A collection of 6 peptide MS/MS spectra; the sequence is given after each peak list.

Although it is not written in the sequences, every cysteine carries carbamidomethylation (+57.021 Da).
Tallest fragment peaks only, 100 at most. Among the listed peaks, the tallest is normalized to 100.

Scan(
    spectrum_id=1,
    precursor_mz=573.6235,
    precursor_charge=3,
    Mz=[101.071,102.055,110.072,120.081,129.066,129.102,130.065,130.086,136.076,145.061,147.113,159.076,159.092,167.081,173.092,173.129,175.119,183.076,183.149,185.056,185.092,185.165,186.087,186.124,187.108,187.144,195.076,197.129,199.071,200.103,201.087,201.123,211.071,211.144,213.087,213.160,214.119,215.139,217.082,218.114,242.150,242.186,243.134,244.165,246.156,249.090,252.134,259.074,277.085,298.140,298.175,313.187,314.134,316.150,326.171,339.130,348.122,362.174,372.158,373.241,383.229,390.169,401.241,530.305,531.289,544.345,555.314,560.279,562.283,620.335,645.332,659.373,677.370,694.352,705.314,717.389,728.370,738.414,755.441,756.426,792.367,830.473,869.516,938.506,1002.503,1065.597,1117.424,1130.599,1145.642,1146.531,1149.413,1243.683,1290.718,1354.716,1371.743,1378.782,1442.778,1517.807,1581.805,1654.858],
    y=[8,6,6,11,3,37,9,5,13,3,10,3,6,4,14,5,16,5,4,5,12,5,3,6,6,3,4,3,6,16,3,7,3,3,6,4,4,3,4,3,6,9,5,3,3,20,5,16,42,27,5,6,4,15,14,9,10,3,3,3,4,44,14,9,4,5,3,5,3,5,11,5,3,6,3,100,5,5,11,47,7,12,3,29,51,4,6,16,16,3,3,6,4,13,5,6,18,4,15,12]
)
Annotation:
- 175.119: y1
- 530.305: y4
- 645.332: y5
- 792.367: y6
- 1002.503: y8
- 1130.599: y9
- 1243.683: y10
- 1371.743: y11
- 1442.778: y12
- 277.085: b2
- 348.122: b3
- 728.370: y6-CH4SO
- 938.506: y8-CH4SO
- 1354.716: y11-NH3
- 677.370: y11-H2O²⁺
- 1378.782: y12-CH4SO
- 213.087: b2-CH4SO
- 259.074: b2-H2O
- 249.090: a2
- 313.187: internal AQL
- 101.071: imm(Q)
- 102.055: imm(E)
Best hit: M(+15.99)EAQLKPLM(+15.99)DQLNR
Confidence: confident
Next best: none in contention

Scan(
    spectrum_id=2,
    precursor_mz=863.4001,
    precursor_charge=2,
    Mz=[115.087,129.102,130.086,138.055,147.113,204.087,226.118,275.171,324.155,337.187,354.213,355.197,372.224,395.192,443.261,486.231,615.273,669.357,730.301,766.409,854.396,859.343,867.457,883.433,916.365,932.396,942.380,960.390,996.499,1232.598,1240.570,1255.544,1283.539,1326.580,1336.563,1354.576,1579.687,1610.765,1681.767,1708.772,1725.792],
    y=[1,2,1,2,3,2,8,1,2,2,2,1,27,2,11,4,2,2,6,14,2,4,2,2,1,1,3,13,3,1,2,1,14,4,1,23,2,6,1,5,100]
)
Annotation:
- 147.113: y1
- 275.171: y2
- 372.224: y3
- 443.261: y4
- 669.357: y6
- 766.409: y7
- 867.457: y8
- 996.499: y9
- 1240.570: y11
- 1610.765: y14
- 486.231: b4
- 615.273: b5
- 730.301: b6
- 859.343: b7
- 960.390: b8
- 1283.539: b11
- 1354.576: b12
- 1579.687: b14
- 129.102: y1-H2O
- 130.086: y1-NH3
- 354.213: y3-H2O
- 355.197: y3-NH3
- 942.380: b8-H2O
- 1336.563: b12-H2O
- 932.396: a8
- 1255.544: a11
- 1326.580: a12
- 854.396: precursor-H2O²⁺
- 1725.792: precursor
- 226.118: internal PQ
- 324.155: internal PPE
- 395.192: internal PPEA
Best hit: DRVDEDETPPEAPQK
Confidence: confident
Next best: none in contention

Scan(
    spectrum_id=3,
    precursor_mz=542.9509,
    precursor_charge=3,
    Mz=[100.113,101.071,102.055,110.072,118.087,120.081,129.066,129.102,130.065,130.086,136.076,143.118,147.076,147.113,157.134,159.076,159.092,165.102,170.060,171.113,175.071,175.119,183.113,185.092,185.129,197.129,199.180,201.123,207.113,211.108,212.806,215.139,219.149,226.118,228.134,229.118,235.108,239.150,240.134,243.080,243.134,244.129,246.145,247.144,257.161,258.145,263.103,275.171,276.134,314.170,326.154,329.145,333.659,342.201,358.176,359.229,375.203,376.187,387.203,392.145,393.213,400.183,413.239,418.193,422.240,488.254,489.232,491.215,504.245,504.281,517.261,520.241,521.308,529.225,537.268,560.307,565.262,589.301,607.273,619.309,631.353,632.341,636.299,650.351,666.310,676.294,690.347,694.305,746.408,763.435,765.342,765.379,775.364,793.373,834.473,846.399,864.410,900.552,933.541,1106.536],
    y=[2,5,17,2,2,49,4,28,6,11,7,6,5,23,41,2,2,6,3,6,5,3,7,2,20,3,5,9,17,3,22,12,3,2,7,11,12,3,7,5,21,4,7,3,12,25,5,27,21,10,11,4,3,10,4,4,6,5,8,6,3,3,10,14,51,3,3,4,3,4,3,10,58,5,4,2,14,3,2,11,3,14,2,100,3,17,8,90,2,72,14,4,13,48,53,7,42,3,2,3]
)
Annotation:
- 147.113: y1
- 275.171: y2
- 422.240: y3
- 521.308: y4
- 650.351: y5
- 763.435: y6
- 834.473: y7
- 933.541: y8
- 175.071: b2
- 418.193: b4
- 565.262: b5
- 694.305: b6
- 793.373: b7
- 864.410: b8
- 1106.536: b10
- 129.102: y1-H2O
- 130.086: y1-NH3
- 257.161: y2-H2O
- 258.145: y2-NH3
- 504.281: y4-NH3
- 632.341: y5-H2O
- 746.408: y6-NH3
- 400.183: b4-H2O
- 676.294: b6-H2O
- 775.364: b7-H2O
- 846.399: b8-H2O
- 147.076: a2
- 537.268: a5
- 666.310: a6
- 765.379: a7
- 143.118: internal VA-CO
- 157.134: internal AI-CO
- 171.113: internal VA
- 185.129: internal AI
- 201.123: internal EV-CO
- 211.108: internal EV-H2O
- 215.139: internal IE-CO
- 219.149: internal VF-CO
- 229.118: internal EV
- 235.108: internal DF-CO
- 243.134: internal IE
- 244.129: internal KD
- 247.144: internal VF
- 263.103: internal DF
- 276.134: internal FQ
- 314.170: internal AIE
- 342.201: internal IEV
- 358.176: internal FEV-H2O
- 375.203: internal VFQ
- 376.187: internal FEV
- 392.145: internal DFE
- 413.239: internal EVAI
- 491.215: internal DFEV
- 504.245: internal EVFQ
- 520.241: internal KDFE
- 101.071: imm(Q)
- 102.055: imm(E)
- 120.081: imm(F)
Best hit: SSKDFEVAIEVFQK
Confidence: confident
Next best: none in contention

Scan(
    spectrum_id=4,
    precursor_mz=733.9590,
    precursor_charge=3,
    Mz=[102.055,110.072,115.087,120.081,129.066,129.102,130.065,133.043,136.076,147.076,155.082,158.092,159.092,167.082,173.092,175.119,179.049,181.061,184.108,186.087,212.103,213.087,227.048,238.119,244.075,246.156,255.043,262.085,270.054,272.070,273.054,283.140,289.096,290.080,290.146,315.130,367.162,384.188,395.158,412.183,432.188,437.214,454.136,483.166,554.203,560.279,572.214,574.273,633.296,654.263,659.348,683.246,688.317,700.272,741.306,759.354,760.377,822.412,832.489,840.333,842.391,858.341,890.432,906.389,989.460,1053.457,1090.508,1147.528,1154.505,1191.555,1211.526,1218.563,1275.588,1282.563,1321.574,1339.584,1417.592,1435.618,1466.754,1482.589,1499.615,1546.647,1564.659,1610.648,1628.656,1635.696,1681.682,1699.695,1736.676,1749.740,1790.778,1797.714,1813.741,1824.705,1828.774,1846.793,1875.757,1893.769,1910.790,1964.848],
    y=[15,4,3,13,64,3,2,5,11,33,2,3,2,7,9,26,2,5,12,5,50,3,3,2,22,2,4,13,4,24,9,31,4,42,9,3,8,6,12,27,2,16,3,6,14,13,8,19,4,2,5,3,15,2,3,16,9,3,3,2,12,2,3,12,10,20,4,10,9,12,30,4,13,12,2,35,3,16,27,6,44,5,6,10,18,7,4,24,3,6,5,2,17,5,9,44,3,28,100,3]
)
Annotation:
- 175.119: y1
- 290.146: y2
- 437.214: y3
- 574.273: y4
- 688.317: y5
- 759.354: y6
- 906.389: y7
- 1053.457: y8
- 1154.505: y9
- 1211.526: y10
- 1282.563: y11
- 1339.584: y12
- 1499.615: y13
- 1628.656: y14
- 1699.695: y15
- 1813.741: y16
- 1910.790: y17
- 290.080: b2
- 572.214: b5
- 158.092: y1-NH3
- 842.391: y7-CH4SO
- 989.460: y8-CH4SO
- 1090.508: y9-CH4SO
- 1147.528: y10-CH4SO
- 1218.563: y11-CH4SO
- 1275.588: y12-CH4SO
- 1321.574: y12-H2O
- 1435.618: y13-CH4SO
- 1482.589: y13-NH3
- 741.306: y13-H2O²⁺
- 1564.659: y14-CH4SO
- 1610.648: y14-H2O
- 1635.696: y15-CH4SO
- 1681.682: y15-H2O
- 1749.740: y16-CH4SO
- 1846.793: y17-CH4SO
- 1893.769: y17-NH3
- 272.070: b2-H2O
- 483.166: b4-H2O
- 554.203: b5-H2O
- 683.246: b6-H2O
- 102.055: a1
- 262.085: a2
- 129.066: internal GA
- 184.108: internal PN-CO
- 186.087: internal NA
- 212.103: internal PN
- 283.140: internal PNA
- 289.096: internal CGA
- 315.130: internal NAE
- 412.183: internal PNAE
- 110.072: imm(H)
- 120.081: imm(F)
- 133.043: imm(C(cam))
Best hit: ECPNAECGAGTFM(+15.99)ANHFDR
Confidence: confident
Next best: none in contention

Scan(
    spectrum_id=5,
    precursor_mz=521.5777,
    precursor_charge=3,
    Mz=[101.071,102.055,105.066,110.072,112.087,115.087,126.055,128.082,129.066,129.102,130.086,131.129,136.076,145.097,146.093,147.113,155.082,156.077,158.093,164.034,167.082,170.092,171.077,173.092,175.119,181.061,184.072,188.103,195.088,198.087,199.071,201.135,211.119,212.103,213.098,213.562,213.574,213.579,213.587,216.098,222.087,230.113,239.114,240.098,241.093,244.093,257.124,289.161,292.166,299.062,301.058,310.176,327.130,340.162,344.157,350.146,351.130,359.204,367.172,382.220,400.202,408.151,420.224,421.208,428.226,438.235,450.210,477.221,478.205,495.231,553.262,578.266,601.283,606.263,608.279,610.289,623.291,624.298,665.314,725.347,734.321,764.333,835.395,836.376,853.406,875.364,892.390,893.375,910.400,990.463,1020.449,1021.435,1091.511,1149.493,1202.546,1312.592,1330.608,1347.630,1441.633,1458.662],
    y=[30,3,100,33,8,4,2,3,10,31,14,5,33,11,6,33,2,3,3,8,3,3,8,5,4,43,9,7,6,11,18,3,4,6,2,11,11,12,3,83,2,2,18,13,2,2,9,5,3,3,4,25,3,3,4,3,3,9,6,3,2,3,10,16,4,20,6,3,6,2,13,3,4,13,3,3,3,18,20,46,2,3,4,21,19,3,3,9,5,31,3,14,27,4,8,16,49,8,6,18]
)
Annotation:
- 147.113: y1
- 310.176: y2
- 438.235: y3
- 553.262: y4
- 624.298: y5
- 725.347: y6
- 853.406: y7
- 990.463: y8
- 1091.511: y9
- 610.289: y10²⁺
- 1347.630: y11
- 216.098: b2
- 344.157: b3
- 129.102: y1-H2O
- 130.086: y1-NH3
- 292.166: y2-H2O
- 420.224: y3-H2O
- 421.208: y3-NH3
- 835.395: y7-H2O
- 836.376: y7-NH3
- 1202.546: y10-NH3
- 601.283: y10-H2O²⁺
- 1330.608: y11-NH3
- 665.314: y11-H2O²⁺
- 1458.662: y12-NH3
- 198.087: b2-H2O
- 199.071: b2-NH3
- 327.130: b3-NH3
- 188.103: a2
- 145.097: internal TA-CO
- 155.082: internal TA-H2O
- 173.092: internal TA
- 211.119: internal TH-CO
- 212.103: internal QT-H2O
- 230.113: internal QT
- 239.114: internal TH
- 244.093: internal DQ
- 257.124: internal QQ
- 367.172: internal QTH
- 495.231: internal QQTH
- 101.071: imm(Q)
- 110.072: imm(H)
- 136.076: imm(Y)
Best hit: SQQQTHQTADQYK
Confidence: confident
Next best: none in contention

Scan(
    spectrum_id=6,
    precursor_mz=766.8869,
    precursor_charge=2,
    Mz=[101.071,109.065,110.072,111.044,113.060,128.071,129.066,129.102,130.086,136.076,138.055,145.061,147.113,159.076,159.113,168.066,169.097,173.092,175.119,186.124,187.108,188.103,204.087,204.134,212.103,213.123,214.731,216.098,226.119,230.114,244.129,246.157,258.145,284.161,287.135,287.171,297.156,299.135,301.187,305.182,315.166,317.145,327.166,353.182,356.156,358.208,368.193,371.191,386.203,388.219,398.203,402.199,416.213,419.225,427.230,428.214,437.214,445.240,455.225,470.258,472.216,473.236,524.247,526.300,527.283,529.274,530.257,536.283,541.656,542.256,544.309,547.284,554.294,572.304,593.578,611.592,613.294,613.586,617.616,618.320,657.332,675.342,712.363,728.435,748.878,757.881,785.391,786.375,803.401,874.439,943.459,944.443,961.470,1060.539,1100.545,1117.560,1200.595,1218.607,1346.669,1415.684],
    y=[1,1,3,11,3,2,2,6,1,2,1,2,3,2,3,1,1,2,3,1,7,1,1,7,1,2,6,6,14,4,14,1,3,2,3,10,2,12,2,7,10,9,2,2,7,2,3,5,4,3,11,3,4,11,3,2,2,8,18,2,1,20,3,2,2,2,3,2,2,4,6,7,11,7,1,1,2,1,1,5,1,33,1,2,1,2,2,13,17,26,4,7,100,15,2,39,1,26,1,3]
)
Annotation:
- 147.113: y1
- 204.134: y2
- 305.182: y3
- 419.225: y4
- 547.284: y5
- 618.320: y6
- 675.342: y7
- 803.401: y8
- 874.439: y9
- 961.470: y10
- 1060.539: y11
- 1117.560: y12
- 1218.607: y13
- 1346.669: y15
- 187.108: b2
- 244.129: b3
- 315.166: b4
- 416.213: b5
- 473.236: b6
- 572.304: b7
- 129.102: y1-H2O
- 130.086: y1-NH3
- 186.124: y2-H2O
- 287.171: y3-H2O
- 529.274: y5-H2O
- 530.257: y5-NH3
- 657.332: y7-H2O
- 785.391: y8-H2O
- 786.375: y8-NH3
- 943.459: y10-H2O
- 944.443: y10-NH3
- 1200.595: y13-H2O
- 1415.684: y16-H2O
- 169.097: b2-H2O
- 226.119: b3-H2O
- 297.156: b4-H2O
- 398.203: b5-H2O
- 455.225: b6-H2O
- 554.294: b7-H2O
- 712.363: b9-H2O
- 159.113: a2
- 388.219: a5
- 445.240: a6
- 544.309: a7
- 757.881: precursor-H2O²⁺
- 129.066: internal GA
- 145.061: internal SG
- 159.076: internal TG
- 173.092: internal AT
- 188.103: internal NT-CO
- 212.103: internal GAT-H2O
- 216.098: internal NT
- 230.114: internal GAT
- 258.145: internal TGV
- 287.135: internal SAQ
- 317.145: internal SGAT
- 386.203: internal VSAQ
- 101.071: imm(Q)
Best hit: VSGATGVSAQGAQNTGK
Confidence: confident
Next best: none in contention

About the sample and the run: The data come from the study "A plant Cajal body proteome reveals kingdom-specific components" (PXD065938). This sample is of Nicotiana benthamiana origin. Enzyme used for proteolysis: trypsin. Charge deconvolution was applied to those fragments whose charge was readable.